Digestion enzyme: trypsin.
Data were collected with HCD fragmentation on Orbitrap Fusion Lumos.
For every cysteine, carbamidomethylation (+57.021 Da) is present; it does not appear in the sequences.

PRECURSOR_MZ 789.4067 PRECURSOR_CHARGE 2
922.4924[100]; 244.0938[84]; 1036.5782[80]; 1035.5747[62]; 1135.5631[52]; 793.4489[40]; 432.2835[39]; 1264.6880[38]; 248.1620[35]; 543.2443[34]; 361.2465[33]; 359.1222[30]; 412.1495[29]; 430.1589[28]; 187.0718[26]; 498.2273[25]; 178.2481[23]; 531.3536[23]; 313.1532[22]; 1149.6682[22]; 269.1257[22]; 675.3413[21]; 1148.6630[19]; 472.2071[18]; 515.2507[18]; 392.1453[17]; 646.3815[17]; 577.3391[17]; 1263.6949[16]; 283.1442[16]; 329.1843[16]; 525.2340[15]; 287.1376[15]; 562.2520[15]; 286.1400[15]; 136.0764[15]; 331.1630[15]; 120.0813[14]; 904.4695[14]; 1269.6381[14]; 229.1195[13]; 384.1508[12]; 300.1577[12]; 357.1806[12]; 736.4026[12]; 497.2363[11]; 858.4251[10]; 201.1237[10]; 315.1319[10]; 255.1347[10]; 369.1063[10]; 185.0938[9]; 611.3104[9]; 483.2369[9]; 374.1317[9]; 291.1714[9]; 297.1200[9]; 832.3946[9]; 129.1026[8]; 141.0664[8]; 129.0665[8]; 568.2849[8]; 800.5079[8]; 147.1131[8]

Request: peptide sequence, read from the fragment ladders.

For the precursor at m/z 789.4067 in charge state 2+, the neutral mass is 1576.799 Da.

y series, read from the C-terminus, starting from water plus a proton (19.018):
y1 147.1131: +128.0953 = K
y2 248.1620: +101.0489 = T
y3 361.2465: +113.0845 = L/I
y4 432.2835: +71.0370 = A
y5 531.3536: +99.0701 = V
y6 646.3815: +115.0279 = D
y7 793.4489: +147.0674 = F
y8 922.4924: +129.0435 = E
y9 1035.5747: +113.0823 = L/I
y10 1148.6630: +113.0883 = L/I
y11 1263.6949: +115.0319 = D
Taking the last y ion from MH+ leaves 314.11 = an unassigned stretch

With a proton (1.007) as the starting point, the b ladder from the N-terminus reads:
b 187.0718: +186.0645 = a gap (could be W, or A + D, or E + G, in either order)
b 244.0938: +57.0220 = G
b 315.1319: +71.0381 = A
b 430.1589: +115.0270 = D
b 543.2443: +113.0854 = L/I

From these steps alone: (186.0645 Da)GADLLEFDVALTK. Mass does not tell L from I, so L stands for either.

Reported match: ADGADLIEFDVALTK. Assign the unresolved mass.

AD accounts for the 186.0645 gap (calc. 186.064).
The whole peptide comes to 1576.798 Da, against 1576.799 measured.

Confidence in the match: 99%
Peaks accounted for: immonium F at 120.0813; int(GA) at 129.0665; y1-H2O at 129.1026; y1 at 147.1131; b2 at 187.0718; int(DL-CO) at 201.1237; int(DL) at 229.1195; b3 at 244.0938; y2 at 248.1620; int(DVA) at 286.1400; a4 at 287.1376; b4-H2O at 297.1200; int(ADL) at 300.1577; b4 at 315.1319; int(GADL) at 357.1806; int(DGAD) at 359.1222; y3 at 361.2465; int(EFD) at 392.1453; b5-H2O at 412.1495; b5 at 430.1589; y4 at 432.2835; a6 at 515.2507; b6-H2O at 525.2340; y5 at 531.3536; b6 at 543.2443; y6 at 646.3815; y7 at 793.4489; y8 at 922.4924; y9 at 1035.5747; y9 iso1 at 1036.5782; y10 at 1148.6630; y10 iso1 at 1149.6682; y11 at 1263.6949